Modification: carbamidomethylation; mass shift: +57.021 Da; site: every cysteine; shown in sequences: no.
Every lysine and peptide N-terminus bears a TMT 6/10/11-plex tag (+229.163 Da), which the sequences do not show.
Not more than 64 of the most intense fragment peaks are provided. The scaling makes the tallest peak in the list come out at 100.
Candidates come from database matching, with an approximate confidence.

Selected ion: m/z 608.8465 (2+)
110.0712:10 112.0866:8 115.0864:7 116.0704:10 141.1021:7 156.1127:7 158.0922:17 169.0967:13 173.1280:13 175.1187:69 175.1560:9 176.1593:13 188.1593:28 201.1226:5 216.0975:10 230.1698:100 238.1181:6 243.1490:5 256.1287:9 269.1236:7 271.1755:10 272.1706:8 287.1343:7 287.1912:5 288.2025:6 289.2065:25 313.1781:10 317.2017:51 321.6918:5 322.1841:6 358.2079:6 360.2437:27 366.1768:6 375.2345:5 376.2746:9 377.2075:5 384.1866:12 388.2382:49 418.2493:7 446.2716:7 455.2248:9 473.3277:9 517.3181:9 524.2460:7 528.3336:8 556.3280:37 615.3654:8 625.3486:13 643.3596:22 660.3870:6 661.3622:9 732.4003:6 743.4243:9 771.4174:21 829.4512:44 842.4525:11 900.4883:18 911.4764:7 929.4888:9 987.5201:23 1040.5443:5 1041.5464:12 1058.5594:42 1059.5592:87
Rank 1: SAPASQASLR
Reliability: high
Elemental formula: C48[13C]4H90N15[15N]O17
Theoretical neutral mass: 1215.6774 Da
Error: +0.8 ppm
Matched intensity: 67%
Cleavages seen: 9 of 9
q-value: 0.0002
Protein: Nuclear mitotic apparatus protein 1 (NUMA1, Q14980)
Residues: 1840-1849
Precursor neutral mass: 1215.678 Da
Explained peaks:
110.0712 10 n/a
112.0866 8 imm R-NH3
115.0864 7 n/a
116.0704 10 n/a
141.1021 7 int AP-CO
156.1127 7 n/a
158.0922 17 y1-NH3
169.0967 13 int AP
173.1280 13 int SL-CO
175.1187 69 y1
175.1560 9 n/a
176.1593 13 n/a
188.1593 28 n/a
201.1226 5 int SL
216.0975 10 int SQ
230.1698 100 intact tag
238.1181 6 int PAS-H2O
243.1490 5 n/a
256.1287 9 int PAS
269.1236 7 int ASQ-H2O
271.1755 10 y2-NH3
272.1706 8 n/a
287.1343 7 int ASQ
287.1912 5 n/a
288.2025 6 y2
289.2065 25 a1
313.1781 10 n/a
317.2017 51 b1
321.6918 5 n/a
322.1841 6 n/a
358.2079 6 y3-NH3
360.2437 27 a2
366.1768 6 n/a
375.2345 5 y3
376.2746 9 n/a
377.2075 5 n/a
384.1866 12 int PASQ
388.2382 49 b2
418.2493 7 n/a
446.2716 7 y4
455.2248 9 int PASQA
473.3277 9 n/a
517.3181 9 n/a
524.2460 7 n/a
528.3336 8 a4
556.3280 37 b4
615.3654 8 a5
625.3486 13 b5-H2O
643.3596 22 b5
660.3870 6 n/a
661.3622 9 y6
732.4003 6 y7
743.4243 9 a6
771.4174 21 b6
829.4512 44 y8
842.4525 11 b7
900.4883 18 y9
911.4764 7 b8-H2O
929.4888 9 b8
987.5201 23 n/a
1040.5443 5 n/a
1041.5464 12 n/a
1058.5594 42 n/a
1059.5592 87 n/a

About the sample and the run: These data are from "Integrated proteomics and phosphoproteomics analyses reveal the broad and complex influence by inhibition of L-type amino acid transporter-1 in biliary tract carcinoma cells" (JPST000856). Organism: Homo sapiens. Sample details: strain: KKU-213; material: biliary tract cancer cells; extract: whole proteome. Digestion of the proteins employed trypsin. The instrument was Q Exactive.